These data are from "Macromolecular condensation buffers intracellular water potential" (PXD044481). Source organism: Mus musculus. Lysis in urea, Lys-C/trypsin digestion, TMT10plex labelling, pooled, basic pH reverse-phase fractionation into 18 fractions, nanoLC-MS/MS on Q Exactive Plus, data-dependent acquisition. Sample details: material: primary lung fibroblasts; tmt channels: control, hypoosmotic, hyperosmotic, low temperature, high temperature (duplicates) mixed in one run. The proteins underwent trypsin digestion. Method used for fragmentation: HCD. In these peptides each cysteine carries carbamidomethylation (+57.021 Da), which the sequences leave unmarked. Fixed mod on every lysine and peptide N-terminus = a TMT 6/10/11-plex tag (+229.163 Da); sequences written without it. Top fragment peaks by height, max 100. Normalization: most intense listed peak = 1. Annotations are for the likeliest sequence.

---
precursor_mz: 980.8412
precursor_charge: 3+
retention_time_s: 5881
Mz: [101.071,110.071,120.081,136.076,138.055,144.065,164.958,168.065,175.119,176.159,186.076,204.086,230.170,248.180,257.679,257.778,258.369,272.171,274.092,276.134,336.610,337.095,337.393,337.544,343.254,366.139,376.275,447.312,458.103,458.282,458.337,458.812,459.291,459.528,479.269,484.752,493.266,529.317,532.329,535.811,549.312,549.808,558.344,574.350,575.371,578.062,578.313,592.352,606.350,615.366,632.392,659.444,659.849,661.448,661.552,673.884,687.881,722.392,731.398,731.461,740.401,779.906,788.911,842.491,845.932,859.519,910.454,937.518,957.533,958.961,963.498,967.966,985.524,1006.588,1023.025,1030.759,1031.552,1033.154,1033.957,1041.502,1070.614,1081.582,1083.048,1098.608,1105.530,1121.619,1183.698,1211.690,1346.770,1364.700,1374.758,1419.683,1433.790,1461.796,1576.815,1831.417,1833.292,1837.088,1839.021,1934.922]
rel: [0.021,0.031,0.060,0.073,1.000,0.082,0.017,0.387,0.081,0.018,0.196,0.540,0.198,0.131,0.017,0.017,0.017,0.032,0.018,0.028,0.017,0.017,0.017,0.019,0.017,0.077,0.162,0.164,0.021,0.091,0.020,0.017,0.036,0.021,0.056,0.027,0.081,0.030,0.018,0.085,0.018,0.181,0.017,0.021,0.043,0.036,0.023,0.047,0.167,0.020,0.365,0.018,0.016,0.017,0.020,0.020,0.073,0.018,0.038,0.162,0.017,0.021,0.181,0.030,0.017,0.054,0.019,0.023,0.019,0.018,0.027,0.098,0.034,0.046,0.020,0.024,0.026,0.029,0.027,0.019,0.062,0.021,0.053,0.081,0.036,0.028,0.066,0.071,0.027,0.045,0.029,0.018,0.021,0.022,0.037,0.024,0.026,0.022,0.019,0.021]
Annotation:
y1 376.275
y2 447.312
y3 575.371
y4 632.392
y5 731.461
y6 859.519
y7 1006.588
y8 1121.619
y10 1364.700
b3 574.350
b7 985.524
b7++ 493.266
b8 1098.608
b8++ 549.808
b9 1211.690
b9++ 606.350
b10 1374.758
b10++ 687.881
b11 1461.796
b11++ 731.398
b12 1576.815
b12++ 788.911
b13++ 845.932
b14++ 910.454
b15 1934.922
b15++ 967.966
b16++ 1041.502
b17++ 1105.530
y3-NH3 558.344
y4-NH3 615.366
y6-NH3 842.491
b7-NH3++ 484.752
b8-NH3 1081.582
b11-H2O++ 722.392
b12-H2O++ 779.906
b15-H2O++ 958.961
a7 957.533
a8 1070.614
a9 1183.698
a11 1433.790
immonium Q 101.071
immonium F 120.081
immonium Y 136.076
tag ion 230.170
Best candidate: TSRPENAIIYSN[+0.9840]NEDFQVGQAK
Match confidence: near certain, 99%
Modified residues: deamidation on N12
Monoisotopic mass: 2939.5031 Da
Precursor mass error: -0.4 ppm
Intensity explained: 44%
Bond coverage: 16 of 21
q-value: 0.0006
Protein: Transketolase (Tkt, P40142)
Observed mass: 2939.502 Da
Stretches of unproven order: T1-R3, P4-A7